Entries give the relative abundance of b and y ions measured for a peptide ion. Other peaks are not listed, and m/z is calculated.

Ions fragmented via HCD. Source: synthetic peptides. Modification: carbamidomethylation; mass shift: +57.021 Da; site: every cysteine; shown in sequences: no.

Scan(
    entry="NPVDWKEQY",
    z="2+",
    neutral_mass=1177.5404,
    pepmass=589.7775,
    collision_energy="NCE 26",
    masses=np.array([532.756, 868.384, 311.171, 753.357, 182.081, 967.452, 212.103, 567.277, 426.198, 499.241, 997.474, 484.230, 310.140, 612.278, 1064.505, 435.211, 740.373]),
    heights=np.array([100, 86, 38, 37, 31, 30, 25, 24, 20, 11, 8, 7, 6, 6, 3, 2, 2]),
    assignment=["y8++", "y6", "b3", "y5", "y1", "y7", "b2", "y4", "b4", "b8++", "b8", "y7++", "y2", "b5", "y8", "b7++", "b6"]
)

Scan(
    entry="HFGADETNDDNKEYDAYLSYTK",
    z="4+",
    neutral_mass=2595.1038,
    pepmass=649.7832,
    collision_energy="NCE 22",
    masses=np.array([611.340, 498.256, 911.861, 876.343, 774.403, 657.263, 919.908, 737.297, 862.886, 387.705, 993.393, 845.440, 528.220, 758.310, 306.174, 379.659, 818.829, 960.467, 805.373, 411.224, 584.564, 608.243, 729.303, 423.224, 248.160, 562.269, 413.193, 613.607, 747.859, 494.194, 329.135, 436.680, 480.737, 662.598, 147.113]),
    heights=np.array([100, 87, 73, 61, 50, 50, 43, 41, 35, 31, 25, 23, 18, 16, 15, 15, 15, 14, 13, 13, 12, 11, 10, 10, 7, 7, 7, 6, 6, 4, 4, 4, 4, 4, 3]),
    assignment=["y5", "y4", "b16++", "b15++", "y6", "b6", "y15++", "b13++", "y14++", "y6++", "b17++", "y7", "b5", "b7", "y5++", "b7++", "b14++", "y8", "y13++", "y3", "b15+++", "b16+++", "b19+++", "y7++", "y2", "y9++", "b4", "y15+++", "y12++", "b9++", "b6++", "b8++", "y8++", "b17+++", "y1"]
)

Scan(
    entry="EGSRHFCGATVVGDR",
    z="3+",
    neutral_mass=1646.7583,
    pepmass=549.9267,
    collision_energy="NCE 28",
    masses=np.array([446.236, 646.352, 774.410, 501.714, 545.304, 552.238, 466.196, 437.685, 347.167, 567.263, 934.441, 175.119, 601.772, 541.258, 717.389, 357.670, 714.332, 1002.421, 759.865, 731.354, 467.724, 651.306, 737.331, 430.204, 1103.469, 284.135, 609.788, 323.680, 687.838, 273.156, 931.384, 223.622, 874.362, 187.071, 679.817, 290.146]),
    heights=np.array([100, 94, 79, 77, 75, 56, 47, 43, 43, 42, 32, 31, 20, 19, 18, 18, 17, 13, 11, 10, 10, 8, 8, 7, 6, 5, 5, 5, 4, 4, 4, 3, 3, 3, 2, 2]),
    assignment=["y4", "y6", "y8", "b9++", "y5", "b10++", "b8++", "b7++", "y3", "b5", "y9", "y1", "b11++", "y10++", "y7", "b6++", "b6", "b9", "y14++", "y13++", "y9++", "b12++", "b14++", "b4", "b10", "b5++", "y11++", "y6++", "y12++", "y5++", "b8", "y4++", "b7", "b2", "b13++", "y2"]
)

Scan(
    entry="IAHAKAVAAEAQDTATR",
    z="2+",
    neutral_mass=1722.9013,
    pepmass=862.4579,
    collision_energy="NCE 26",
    masses=np.array([1203.596, 770.397, 1033.491, 691.425, 962.454, 393.224, 1132.559, 1331.691, 521.319, 322.187, 592.357, 448.251, 891.417, 833.499, 1402.729, 805.916, 1276.664]),
    heights=np.array([100, 97, 93, 65, 58, 57, 53, 48, 46, 46, 44, 36, 35, 24, 23, 20, 12]),
    assignment=["y12", "y15++", "y10", "b7", "y9", "b4", "y11", "y13", "b5", "b3", "b6", "y4", "y8", "b9", "y14", "y16++", "b13"]
)

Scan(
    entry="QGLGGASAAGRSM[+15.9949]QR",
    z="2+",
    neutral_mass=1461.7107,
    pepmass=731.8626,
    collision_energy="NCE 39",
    masses=np.array([186.087, 175.119, 299.171, 303.178, 554.270, 926.480, 537.245, 356.193, 484.251, 639.323]),
    heights=np.array([100, 93, 60, 31, 26, 22, 18, 7, 7, 4]),
    assignment=["b2", "y1", "b3", "y2", "y11++", "b11", "y4", "b4", "b6", "y13++"]
)

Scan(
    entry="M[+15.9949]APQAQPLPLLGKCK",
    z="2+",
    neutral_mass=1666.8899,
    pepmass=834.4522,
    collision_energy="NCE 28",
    masses=np.array([725.416, 1025.618, 815.481, 643.287, 1224.713, 492.260, 1449.825, 515.228, 1153.676, 444.191, 307.143, 219.080, 760.935, 605.344, 853.424, 1352.772, 147.113, 928.565, 1176.645, 316.133, 435.238, 1063.560]),
    heights=np.array([100, 57, 20, 12, 12, 10, 9, 9, 6, 5, 5, 5, 5, 4, 4, 3, 2, 2, 2, 2, 1, 1]),
    assignment=["y13++", "y9", "y7", "b6", "y11", "y4", "y13", "b5", "y10", "b4", "y2", "b2", "y14++", "y5", "b8", "y12", "y1", "y8", "b11", "b3", "y3", "b10"]
)

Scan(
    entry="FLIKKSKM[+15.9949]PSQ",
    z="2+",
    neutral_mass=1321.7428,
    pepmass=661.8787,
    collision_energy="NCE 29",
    masses=np.array([261.160, 331.161, 588.844, 821.419, 531.802, 693.324, 949.514, 992.596, 147.076, 475.260, 374.244, 1062.598, 478.197, 588.344, 845.561, 234.108, 606.292, 717.466, 545.328, 496.802, 1176.681, 502.339, 411.213]),
    heights=np.array([100, 90, 65, 59, 59, 39, 38, 32, 30, 27, 21, 19, 19, 17, 15, 14, 9, 9, 7, 6, 4, 3, 3]),
    assignment=["b2", "y3", "b10++", "y7", "y9++", "y6", "y8", "b8", "y1", "y8++", "b3", "y9", "y4", "y10++", "b7", "y2", "y5", "b6", "b9++", "b8++", "b10", "b4", "y7++"]
)